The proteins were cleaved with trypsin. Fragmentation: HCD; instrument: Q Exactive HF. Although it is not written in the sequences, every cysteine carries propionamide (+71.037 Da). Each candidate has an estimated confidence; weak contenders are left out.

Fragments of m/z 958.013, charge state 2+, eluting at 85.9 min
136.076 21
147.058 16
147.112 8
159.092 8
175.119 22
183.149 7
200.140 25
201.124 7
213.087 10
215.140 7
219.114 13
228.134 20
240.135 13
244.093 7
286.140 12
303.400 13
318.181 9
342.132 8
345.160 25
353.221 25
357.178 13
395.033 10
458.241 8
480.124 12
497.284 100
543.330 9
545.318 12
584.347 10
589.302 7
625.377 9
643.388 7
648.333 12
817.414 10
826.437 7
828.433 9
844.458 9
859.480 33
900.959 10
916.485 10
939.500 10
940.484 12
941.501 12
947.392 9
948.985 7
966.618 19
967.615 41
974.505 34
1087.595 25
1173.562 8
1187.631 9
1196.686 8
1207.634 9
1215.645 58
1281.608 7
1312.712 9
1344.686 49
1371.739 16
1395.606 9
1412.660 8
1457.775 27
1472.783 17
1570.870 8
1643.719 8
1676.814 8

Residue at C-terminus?
Arginine, i.e. R.

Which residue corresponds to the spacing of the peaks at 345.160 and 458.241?
Peak-to-peak difference 113.081; matches leucine or isoleucine (L/I), residue mass 113.084.

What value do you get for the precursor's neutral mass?
The calculation (m/z − 1.00728) × 2 returns 1914.011 Da.

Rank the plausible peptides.
GLCLLEQIDSFKPPQR
Chance of being right: 0.99

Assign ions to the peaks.
y1 175.119, b3 345.160, int. QID 357.178, b4 458.241, y4 497.284, y5 625.377, b7 828.433, y7 859.480, b8 941.501, y8 974.505, y9 1087.595, y10 1215.645, y11 1344.686, y12 1457.775, y13 1570.870